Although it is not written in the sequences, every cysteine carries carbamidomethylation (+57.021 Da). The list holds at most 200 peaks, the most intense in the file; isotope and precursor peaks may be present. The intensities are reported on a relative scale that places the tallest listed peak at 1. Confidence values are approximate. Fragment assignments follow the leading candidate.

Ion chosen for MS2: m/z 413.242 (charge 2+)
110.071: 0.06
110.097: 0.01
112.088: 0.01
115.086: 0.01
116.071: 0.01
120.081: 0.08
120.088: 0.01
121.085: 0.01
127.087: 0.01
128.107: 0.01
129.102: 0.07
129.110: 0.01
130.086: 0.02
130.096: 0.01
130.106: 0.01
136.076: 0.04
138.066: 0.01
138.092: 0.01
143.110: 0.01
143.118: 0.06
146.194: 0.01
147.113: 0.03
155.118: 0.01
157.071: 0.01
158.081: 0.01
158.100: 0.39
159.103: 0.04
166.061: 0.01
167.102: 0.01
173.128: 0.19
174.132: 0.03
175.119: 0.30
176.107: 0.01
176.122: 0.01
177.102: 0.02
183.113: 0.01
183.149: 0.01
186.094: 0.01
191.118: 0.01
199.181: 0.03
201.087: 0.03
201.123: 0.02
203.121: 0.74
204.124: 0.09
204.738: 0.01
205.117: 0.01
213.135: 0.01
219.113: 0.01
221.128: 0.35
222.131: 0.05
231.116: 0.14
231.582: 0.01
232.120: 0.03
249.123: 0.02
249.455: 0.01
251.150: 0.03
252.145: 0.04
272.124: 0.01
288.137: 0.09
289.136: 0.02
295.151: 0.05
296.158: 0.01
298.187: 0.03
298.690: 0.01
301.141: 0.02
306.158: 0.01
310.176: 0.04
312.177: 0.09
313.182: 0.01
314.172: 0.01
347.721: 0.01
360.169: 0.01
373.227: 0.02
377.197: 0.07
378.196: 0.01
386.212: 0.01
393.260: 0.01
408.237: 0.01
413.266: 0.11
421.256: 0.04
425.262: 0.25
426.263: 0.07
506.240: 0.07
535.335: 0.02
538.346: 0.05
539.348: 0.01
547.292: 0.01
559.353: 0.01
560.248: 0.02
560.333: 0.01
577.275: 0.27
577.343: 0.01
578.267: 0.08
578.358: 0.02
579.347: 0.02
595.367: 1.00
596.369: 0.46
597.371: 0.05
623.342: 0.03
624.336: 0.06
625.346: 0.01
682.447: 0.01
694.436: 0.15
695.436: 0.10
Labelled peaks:
175.119  y1+
312.177  y2+
425.262  y3+
538.346  y4+
595.367  y5+
298.187  y5++
694.436  y6+
347.721  y6++
231.116  b2+
288.137  b3+
295.151  y2-NH3+
408.237  y3-NH3+
203.121  a2+
251.150  IH internal
421.256  GIIH internal
110.071  imm. H
112.088  imm. R-NH3
176.122  y1+ 13C
204.124  a2+ 13C
232.120  b2+ 13C
298.690  y5++ 13C
313.182  y2+ 13C
426.263  y3+ 13C
539.348  y4+ 13C
596.369  y5+ 13C
597.371  y5+ 13C2
695.436  y6+ 13C
Call: MVGIIHR
Posterior probability: 99%
Modified residues: none | Chemical formula: C36H64N12O8S | Share of listed intensity explained: 59% | Protein: Pre-B-cell leukemia transcription factor 3 (PBX3, P40426) | Protein positions: 202-208 | Protein's organism: Homo sapiens | Residues the ladder does not order: none

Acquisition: This one is from Homo sapiens. Enzyme used for proteolysis: trypsin. Fragmentation: HCD.